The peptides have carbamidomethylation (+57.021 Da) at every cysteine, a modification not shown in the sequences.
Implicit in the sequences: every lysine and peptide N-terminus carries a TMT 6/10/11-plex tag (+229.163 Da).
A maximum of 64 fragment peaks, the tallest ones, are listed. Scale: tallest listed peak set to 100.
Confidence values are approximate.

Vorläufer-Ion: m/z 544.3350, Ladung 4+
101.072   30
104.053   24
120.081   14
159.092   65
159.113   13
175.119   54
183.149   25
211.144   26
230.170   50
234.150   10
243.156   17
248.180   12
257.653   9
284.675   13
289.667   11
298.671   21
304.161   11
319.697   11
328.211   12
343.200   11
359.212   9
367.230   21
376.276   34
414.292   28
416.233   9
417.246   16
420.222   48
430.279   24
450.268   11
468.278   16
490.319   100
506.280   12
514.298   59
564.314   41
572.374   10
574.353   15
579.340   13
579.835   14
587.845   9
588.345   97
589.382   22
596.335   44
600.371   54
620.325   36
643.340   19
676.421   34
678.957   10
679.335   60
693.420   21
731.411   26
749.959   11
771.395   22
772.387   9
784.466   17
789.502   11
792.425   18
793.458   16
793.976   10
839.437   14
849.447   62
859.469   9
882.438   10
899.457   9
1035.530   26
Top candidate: EFNPTKPLLSVNK [confident, 99%]
Elemental formula: C92[13C]12H171N20[15N]3O26 | Calculated monoisotopic mass: 2173.3079 Da | Error: +1.4 ppm | Bonds covered: 10 of 12 | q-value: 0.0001 | Measured neutral mass: 2173.311 Da
Fragment annotation: 490.319 is y_2; 588.345 is b_6²⁺; 230.170 is tag ion; 620.325 is b_3; 376.276 is y_1; 676.421 is y_4; 589.382 is y_3; 693.420 is b_8²⁺; 784.466 is b_10-H2O²⁺; 793.458 is b_10²⁺; 579.835 is b_6-NH3²⁺; 120.081 is F immonium; 579.340 is b_6-H2O²⁺; 506.280 is b_2; 749.959 is b_9²⁺; 789.502 is y_5; 678.957 is y_8²⁺; 359.212 is b_1
Apparently also in the isolation window: HTQWGIDFLER (3+), giving 175.119 is y_1; 304.161 is y_2; 417.246 is y_3; 468.278 is b_2; 564.314 is y_4; 596.335 is b_3; 792.425 is y_6; 839.437 is b_5; 849.447 is y_7; 1035.530 is y_8

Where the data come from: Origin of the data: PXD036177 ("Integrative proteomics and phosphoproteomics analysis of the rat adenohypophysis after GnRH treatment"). Sampled organism(s): Rattus norvegicus. The sample: material: adenohypophysis; multiplexed conditions: negative control and GnRH (gonadorelin) treated. Digestion protease: trypsin. Instrument = Q Exactive HF; fragmentation = HCD.